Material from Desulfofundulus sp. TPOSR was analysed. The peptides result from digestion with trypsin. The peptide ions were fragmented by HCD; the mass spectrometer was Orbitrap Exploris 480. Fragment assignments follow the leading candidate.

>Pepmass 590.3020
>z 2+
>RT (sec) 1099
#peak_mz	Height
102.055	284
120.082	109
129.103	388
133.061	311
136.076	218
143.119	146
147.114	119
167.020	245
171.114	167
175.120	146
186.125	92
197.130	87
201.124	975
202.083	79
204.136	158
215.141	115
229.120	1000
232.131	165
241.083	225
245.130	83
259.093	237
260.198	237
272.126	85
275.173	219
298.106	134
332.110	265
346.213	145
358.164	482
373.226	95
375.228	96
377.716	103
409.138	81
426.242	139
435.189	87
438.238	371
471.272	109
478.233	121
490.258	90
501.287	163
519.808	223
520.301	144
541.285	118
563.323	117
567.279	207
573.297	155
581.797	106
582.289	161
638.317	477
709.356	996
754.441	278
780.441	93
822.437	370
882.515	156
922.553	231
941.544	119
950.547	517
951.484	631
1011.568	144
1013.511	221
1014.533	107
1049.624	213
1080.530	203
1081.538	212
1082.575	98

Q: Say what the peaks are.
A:
- b2, 229.12
- y7, 709.36
- a2, 201.12
- y9, 951.48
- b3, 358.16
- y6, 638.32
- y1-18, 129.10
- y4, 438.24
- y8, 822.44
- imm. E, 102.06
- EE internal, 259.09
- EE-18 internal, 241.08
- y3, 275.17
- imm. Y, 136.08
- y10 isotope, 1081.54
- y5, 567.28
- y10, 1080.53
- y2, 204.14
- y1, 147.11
- y2-18, 186.13
- AAEY internal, 435.19
- AAE internal, 272.13

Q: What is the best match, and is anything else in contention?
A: VEEIAAEYAGK
Confidence: confident
Not ruled out: none close